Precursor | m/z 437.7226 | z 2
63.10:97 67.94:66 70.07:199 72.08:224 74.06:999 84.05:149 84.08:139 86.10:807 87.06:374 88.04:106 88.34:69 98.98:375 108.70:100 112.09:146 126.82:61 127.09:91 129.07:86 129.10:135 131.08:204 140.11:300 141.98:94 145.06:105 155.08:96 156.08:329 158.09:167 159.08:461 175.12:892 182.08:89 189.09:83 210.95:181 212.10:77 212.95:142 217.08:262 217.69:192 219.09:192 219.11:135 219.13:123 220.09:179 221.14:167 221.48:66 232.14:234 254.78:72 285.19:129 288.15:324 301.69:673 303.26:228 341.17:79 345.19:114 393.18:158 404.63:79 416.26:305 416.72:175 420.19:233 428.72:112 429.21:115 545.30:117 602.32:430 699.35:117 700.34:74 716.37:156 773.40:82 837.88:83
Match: TGNGEK[Propionyl]GR
Reliability: good, 90%
Share of listed intensity explained: 39%
Bonds covered: 6 of 7
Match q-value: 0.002
Organism: Homo sapiens
Neutral mass: 873.431 Da
Order not fixed by the main ion series: T1-G2
Marked peaks:
| m/z | ion |
|---|---|
| 175.12 | y1 |
| 232.14 | y2 |
| 416.26 | y3 |
| 545.30 | y4 |
| 602.32 | y5 |
| 716.37 | y6 |
| 159.08 | b2 |
| 158.09 | y1-NH3 |
| 699.35 | y6-NH3 |
| 74.06 | a1 |
| 131.08 | a2 |
| 428.72 | p-H2O++ |
| 429.21 | p-NH3++ |
| 84.05 | imm. E-H2O |
| 87.06 | imm. N |
| 112.09 | imm. R-NH3 |

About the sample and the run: In terms of species, the sample is from Homo sapiens. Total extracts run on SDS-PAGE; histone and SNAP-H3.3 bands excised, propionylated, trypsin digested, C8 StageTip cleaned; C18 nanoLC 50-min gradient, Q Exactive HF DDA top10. Experimental condition: strain: U2OS; material: cells (histone gel bands from total extract). The peptides result from digestion with trypsin. Instrument: Q Exactive HF, HCD.